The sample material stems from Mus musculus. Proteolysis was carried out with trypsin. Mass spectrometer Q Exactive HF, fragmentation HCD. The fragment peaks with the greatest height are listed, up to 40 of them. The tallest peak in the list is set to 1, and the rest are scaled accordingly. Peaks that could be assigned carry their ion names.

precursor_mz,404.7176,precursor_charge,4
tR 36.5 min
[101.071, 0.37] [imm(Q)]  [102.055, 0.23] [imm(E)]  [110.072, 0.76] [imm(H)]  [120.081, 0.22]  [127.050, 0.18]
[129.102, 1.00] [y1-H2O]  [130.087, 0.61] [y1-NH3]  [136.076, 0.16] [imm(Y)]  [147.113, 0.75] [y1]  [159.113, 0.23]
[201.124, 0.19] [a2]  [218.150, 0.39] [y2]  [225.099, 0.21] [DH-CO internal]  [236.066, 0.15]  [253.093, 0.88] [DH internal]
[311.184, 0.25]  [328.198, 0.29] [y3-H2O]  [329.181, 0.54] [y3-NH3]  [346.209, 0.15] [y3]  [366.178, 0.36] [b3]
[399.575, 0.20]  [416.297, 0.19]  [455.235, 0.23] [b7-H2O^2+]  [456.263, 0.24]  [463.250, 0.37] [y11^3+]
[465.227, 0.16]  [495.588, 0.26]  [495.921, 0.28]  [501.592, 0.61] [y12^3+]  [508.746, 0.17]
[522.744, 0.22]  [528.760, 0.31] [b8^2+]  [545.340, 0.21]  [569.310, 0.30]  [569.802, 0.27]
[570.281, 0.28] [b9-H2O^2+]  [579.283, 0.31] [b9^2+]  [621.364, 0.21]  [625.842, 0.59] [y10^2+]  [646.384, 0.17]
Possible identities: {"IDHIYREETLQAK": 0.99}
Mods: none; Calculated mass: 1614.8366 Da; Error: +2.9 ppm; Explained intensity: 71%; Backbone bonds with an ion: 8 of 12; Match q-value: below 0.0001; Taxon: Mus musculus; Neutral mass: 1614.841 Da; Stretches of unproven order: I4-E8